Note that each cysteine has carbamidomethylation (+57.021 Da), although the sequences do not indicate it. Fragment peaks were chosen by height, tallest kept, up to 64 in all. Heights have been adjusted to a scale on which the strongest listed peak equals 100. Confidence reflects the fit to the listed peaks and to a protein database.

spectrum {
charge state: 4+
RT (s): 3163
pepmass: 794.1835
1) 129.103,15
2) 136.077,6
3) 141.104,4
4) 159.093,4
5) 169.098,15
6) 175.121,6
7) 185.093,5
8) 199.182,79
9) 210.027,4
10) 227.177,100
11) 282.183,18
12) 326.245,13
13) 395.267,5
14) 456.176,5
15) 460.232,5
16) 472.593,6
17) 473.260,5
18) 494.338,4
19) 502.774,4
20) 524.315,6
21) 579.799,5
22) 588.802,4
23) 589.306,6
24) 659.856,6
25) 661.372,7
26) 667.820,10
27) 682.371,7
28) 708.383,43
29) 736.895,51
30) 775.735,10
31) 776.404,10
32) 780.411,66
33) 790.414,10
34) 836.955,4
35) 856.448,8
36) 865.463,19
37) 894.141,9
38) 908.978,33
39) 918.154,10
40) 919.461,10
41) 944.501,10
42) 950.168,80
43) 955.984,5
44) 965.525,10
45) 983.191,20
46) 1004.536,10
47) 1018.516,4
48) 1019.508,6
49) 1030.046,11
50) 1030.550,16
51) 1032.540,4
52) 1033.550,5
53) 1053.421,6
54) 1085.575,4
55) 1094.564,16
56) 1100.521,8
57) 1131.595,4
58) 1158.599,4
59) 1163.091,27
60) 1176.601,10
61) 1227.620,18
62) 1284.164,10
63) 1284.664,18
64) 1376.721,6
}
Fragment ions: 175.12 is y1, 682.37 is y7, 1004.54 is y10, 502.77 is y10²⁺, 659.86 is y13²⁺, 708.38 is y14²⁺, 472.59 is y14³⁺, 736.90 is y15²⁺, 780.41 is y16²⁺, 836.96 is y17²⁺, 865.46 is y18²⁺, 908.98 is y19²⁺, 965.53 is y20²⁺, 1030.05 is y21²⁺, 1094.56 is y22²⁺, 1163.09 is y23²⁺, 775.74 is y23³⁺, 1227.62 is y24²⁺, 1284.16 is y25²⁺, 856.45 is y25³⁺, 894.14 is y26³⁺, 950.17 is y28³⁺, 983.19 is y29³⁺, 227.18 is b2, 326.25 is b3, 494.34 is b5, 199.18 is a2, 141.10 is int PA-CO, 169.10 is int PA, 185.09 is int PS, 282.18 is int PAI, 395.27 is int PAIL, 524.32 is int PAILE, 661.37 is int PAILEH, 1030.55 is y21²⁺ isotope, 1284.66 is y25²⁺ isotope
ID: LIVPAILEHEEISGLSGPSARPPQPGAGPQR
Probability correct: 0.99
PTMs: none | Monoisotopic mass: 3172.6993 Da | Mass error: +1.8 ppm | Bonds covered: 19 of 30 | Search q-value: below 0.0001 | Source protein: Unconventional myosin-Va isoform X1 (LOC113499869, A0A7E5W6V9) | Residues: 1590-1620 | Taxon: Trichoplusia ni | Measured neutral mass: 3172.705 Da

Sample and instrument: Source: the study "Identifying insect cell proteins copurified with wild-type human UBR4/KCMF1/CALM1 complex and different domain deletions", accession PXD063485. Source organism: Trichoplusia ni. Recorded for this sample: strain: High Five cells; material: purified recombinant human UBR4/KCMF1/CALM1 complex with copurified insect proteins; extract: HisTrap affinity and size-exclusion purification. Enzyme used for proteolysis: trypsin. Run on Orbitrap Exploris 480, fragmented with HCD.